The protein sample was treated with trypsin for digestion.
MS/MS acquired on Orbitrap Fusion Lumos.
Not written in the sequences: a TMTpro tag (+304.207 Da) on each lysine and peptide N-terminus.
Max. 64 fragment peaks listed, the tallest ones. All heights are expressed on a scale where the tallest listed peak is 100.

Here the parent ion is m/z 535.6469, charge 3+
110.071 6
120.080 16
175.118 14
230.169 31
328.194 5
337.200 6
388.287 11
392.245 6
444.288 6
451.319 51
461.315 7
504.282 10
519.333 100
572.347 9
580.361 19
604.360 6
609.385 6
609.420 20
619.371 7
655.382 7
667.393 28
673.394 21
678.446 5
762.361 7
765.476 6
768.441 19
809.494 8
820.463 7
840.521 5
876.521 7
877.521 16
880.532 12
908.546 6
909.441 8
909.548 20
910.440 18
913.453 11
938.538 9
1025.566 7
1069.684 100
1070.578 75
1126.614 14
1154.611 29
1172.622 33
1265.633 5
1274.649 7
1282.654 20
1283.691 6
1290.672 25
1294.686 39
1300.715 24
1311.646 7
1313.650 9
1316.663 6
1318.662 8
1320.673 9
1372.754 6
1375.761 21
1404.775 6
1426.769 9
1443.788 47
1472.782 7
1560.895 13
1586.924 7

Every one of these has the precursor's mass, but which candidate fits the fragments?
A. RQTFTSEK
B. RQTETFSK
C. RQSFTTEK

A: RQTFTSEK. For the b and y ions, the match counts are 8 for A, 3 for B and 5 for C.

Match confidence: 0.99
Fragment matches:
* 120.080 = F immonium
* 337.200 = b3-NH3(2+)
* 451.319 = y1
* 461.315 = b1
* 504.282 = b6-H2O(2+)
* 572.347 = b2-NH3
* 580.361 = y2
* 667.393 = y3
* 673.394 = b3-NH3
* 768.441 = y4
* 820.463 = b4-NH3
* 938.538 = b5
* 1025.566 = b6
* 1126.614 = y7-H2O
* 1154.611 = b7